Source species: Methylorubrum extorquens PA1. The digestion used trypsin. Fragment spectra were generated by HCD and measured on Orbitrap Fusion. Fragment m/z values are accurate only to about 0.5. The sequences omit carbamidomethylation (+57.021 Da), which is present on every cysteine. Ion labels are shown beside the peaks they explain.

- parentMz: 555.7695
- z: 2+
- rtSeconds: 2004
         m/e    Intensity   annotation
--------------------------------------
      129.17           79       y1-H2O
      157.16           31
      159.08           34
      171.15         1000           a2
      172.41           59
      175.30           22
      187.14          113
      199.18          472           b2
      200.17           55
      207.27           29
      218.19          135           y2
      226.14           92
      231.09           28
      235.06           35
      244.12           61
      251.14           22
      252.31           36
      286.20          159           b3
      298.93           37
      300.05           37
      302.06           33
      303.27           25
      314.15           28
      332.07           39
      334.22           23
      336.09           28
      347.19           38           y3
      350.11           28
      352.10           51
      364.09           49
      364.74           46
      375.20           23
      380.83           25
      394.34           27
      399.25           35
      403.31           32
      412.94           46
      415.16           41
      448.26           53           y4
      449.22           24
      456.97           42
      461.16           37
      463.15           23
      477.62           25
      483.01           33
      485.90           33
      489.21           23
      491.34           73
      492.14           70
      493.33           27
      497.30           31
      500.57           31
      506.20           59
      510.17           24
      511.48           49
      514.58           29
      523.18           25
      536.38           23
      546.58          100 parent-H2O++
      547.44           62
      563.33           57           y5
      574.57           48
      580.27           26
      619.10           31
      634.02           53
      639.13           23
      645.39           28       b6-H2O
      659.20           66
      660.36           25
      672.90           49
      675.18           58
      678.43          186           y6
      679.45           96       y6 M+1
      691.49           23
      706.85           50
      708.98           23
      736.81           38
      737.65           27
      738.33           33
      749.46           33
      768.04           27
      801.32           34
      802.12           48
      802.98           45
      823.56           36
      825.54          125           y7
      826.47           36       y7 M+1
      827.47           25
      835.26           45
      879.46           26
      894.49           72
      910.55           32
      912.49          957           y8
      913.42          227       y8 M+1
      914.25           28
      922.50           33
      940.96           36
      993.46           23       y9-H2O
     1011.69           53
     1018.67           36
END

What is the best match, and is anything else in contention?
VVSFDDTEAK
Confidence in the match: confident, 99%